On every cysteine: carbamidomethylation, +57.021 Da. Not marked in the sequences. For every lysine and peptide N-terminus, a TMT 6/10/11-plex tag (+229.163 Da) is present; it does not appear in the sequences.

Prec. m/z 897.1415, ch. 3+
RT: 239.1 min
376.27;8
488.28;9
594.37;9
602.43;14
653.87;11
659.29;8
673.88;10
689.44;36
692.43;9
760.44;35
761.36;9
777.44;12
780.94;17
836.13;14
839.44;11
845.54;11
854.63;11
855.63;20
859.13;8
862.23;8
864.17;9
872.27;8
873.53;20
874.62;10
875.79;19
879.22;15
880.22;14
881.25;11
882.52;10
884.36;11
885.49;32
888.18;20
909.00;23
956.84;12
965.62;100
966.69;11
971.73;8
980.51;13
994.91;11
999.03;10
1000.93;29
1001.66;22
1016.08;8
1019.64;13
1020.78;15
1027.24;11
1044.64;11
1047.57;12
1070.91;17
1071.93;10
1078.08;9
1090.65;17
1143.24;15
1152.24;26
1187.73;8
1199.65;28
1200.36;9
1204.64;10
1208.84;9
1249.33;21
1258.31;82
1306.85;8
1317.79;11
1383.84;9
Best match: VFDWIEANLNEQQIASNTLVR, confident, 99%
Theoretical neutral mass: 2688.4074 Da
Error: -1.8 ppm
Intensity explained: 54%
Backbone bonds with an ion: 15 of 20
Precursor neutral mass: 2688.403 Da
Peaks accounted for: y4 at 488.28, y5 at 602.43, y6 at 689.44, y7 at 760.44, y7 iso1 at 761.36, b4 at 777.44, b11^2 at 780.94, y15^2 or b12-H2O^2 at 836.13, y8 at 873.53, y8 iso1 at 874.62, b13^2 at 909.00, b14^2 at 965.62, y9 at 1001.66, b6 at 1019.64, b16^2 at 1044.64, b7 at 1090.65, b18-H2O^2 at 1143.24, b18^2 at 1152.24, b19-H2O^2 at 1199.65, b8 at 1204.64, b19^2 at 1208.84, b20-H2O^2 at 1249.33, b20^2 at 1258.31, b9 at 1317.79

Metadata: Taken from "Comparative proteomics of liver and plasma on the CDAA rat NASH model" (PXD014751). Species of origin: Rattus norvegicus. Conditions of this sample: strain: Han Wistar (RjHan:WI); time: 12 weeks on diet; diet: CDAA and CSAA animals mixed in one TMT plex. Proteolysis: trypsin. Instrument = Orbitrap Fusion Lumos; fragmentation = CID. Expect fragment mass errors of up to 0.5 m/z.